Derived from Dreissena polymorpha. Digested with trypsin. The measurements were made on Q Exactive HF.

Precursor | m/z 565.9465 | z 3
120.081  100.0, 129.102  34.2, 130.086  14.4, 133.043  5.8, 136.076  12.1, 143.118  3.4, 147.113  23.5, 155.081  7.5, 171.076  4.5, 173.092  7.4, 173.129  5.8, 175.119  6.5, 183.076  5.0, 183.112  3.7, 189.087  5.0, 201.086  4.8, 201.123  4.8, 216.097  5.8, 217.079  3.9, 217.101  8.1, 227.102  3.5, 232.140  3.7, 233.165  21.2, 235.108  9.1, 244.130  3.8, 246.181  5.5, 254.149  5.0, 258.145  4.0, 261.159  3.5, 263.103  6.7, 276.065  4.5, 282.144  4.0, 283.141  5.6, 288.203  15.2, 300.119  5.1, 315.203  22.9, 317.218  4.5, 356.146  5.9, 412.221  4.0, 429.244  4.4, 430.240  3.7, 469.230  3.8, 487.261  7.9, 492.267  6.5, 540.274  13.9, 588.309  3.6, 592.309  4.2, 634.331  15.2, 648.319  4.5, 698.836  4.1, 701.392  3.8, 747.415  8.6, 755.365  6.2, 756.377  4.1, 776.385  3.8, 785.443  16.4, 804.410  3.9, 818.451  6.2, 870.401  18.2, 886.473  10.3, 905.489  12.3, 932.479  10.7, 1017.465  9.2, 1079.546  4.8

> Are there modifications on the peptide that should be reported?
No modifications to list.

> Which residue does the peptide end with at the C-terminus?
Lysine (K).

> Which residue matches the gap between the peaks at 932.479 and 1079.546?
The spacing comes out at 147.067. That corresponds to phenylalanine (F), residue mass 147.068.

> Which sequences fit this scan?
EAVTSEFGADKWVEK (very high, 99%)

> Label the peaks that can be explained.
147.113 y1; 804.410 y6; 932.479 y8; 1079.546 y9; 540.274 y9 2+; 648.319 y11 2+; 698.836 y12 2+; 201.086 b2; 129.102 y1-H2O; 130.086 y1-NH3; 258.145 y2-H2O; 183.076 b2-H2O; 282.144 b3-H2O; 173.092 a2; 120.081 F immonium
Looks chimeric with: IFDYYNPAK, 2+, precursor 565.78. Ions: 261.159 b2; 315.203 y3; 429.244 y4; 592.309 y5; 755.365 y6; 1017.465 y8